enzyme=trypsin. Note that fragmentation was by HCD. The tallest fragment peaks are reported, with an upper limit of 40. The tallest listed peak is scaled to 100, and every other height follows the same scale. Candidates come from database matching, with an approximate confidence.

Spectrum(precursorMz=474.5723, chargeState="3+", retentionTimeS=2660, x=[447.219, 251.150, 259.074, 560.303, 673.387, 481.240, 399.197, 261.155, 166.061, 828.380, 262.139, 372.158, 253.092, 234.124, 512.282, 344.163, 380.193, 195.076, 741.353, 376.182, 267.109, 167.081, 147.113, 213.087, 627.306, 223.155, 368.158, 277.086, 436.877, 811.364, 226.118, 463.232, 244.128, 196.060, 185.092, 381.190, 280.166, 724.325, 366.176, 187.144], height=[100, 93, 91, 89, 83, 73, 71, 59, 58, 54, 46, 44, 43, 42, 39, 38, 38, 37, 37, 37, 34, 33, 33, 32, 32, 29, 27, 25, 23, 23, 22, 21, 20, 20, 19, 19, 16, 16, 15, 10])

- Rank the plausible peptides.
  #1 IHETLSNDLHDK [confident]

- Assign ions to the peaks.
  147.113 (y1+), 223.155 (a2+), 244.128 (y2-H2O+), 251.150 (b2+), 262.139 (y2+), 366.176 (int DLH), 368.158 (int HET), 380.193 (b3+), 381.190 (y3-H2O+), 399.197 (y3+), 436.877 (y11+++), 463.232 (b4-H2O+), 481.240 (b4+), 512.282 (y4+), 627.306 (y5+), 724.325 (y6-NH3+), 741.353 (y6+), 811.364 (y7-NH3+), 828.380 (y7+)
Probable co-eluting peptide: EM[Oxidation]IIADNK, 2+, precursor 475.24. Ions: 261.155 (y2+), 277.086 (b2+), 376.182 (y3+), 447.219 (y4+), 560.303 (y5+), 673.387 (y6+)